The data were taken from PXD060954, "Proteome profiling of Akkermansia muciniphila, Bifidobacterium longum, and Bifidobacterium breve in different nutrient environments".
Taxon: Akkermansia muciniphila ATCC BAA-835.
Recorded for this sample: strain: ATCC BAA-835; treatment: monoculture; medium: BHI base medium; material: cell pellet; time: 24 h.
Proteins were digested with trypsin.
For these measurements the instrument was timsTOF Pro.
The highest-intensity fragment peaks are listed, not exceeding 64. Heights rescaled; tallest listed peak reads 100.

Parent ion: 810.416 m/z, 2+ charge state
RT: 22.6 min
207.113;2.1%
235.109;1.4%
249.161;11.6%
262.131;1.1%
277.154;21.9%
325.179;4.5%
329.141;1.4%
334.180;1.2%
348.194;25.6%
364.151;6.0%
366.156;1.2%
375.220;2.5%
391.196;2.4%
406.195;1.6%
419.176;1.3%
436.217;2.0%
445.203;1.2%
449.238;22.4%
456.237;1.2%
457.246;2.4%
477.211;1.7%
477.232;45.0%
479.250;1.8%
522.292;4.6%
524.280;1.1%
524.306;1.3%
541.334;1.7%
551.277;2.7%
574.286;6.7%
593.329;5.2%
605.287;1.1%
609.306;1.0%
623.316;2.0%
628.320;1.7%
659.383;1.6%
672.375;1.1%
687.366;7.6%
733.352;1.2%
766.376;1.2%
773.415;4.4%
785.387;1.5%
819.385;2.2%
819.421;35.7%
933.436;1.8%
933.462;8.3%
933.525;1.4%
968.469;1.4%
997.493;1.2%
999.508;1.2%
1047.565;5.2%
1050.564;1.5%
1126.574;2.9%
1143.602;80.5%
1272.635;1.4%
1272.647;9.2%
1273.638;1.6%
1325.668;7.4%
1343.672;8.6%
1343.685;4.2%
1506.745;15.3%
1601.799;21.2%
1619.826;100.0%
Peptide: LYAEPLNPEAFLDK
Est. probability: 0.99
Chemical formula: C76H114N16O23
Calculated mass: 1618.8243 Da
Bonds covered: 10 of 13
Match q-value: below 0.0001
Protein match: Flavin reductase like domain-containing protein (Amuc_0597, B2UPF7)
Location: 128-141
Protein's organism: Akkermansia muciniphila
Labelled peaks: 1619.826 (p); 1143.602 (y10); 477.232 (b4); 819.421 (y7); 348.194 (b3); 449.238 (a4); 277.154 (b2); 1506.745 (y13); 249.161 (a2); 1272.647 (y11); 933.462 (y8); 687.366 (b6); 1325.668 (y12-H2O); 574.286 (b5); 364.151 (YAE internal); 593.329 (y5); 522.292 (y4); 1343.685 (y12); 1126.574 (y10-NH3); 551.277 (PLNPE internal); 375.220 (y3); 207.113 (YA-CO internal); 628.320 (y11-NH3++); 235.109 (YA internal)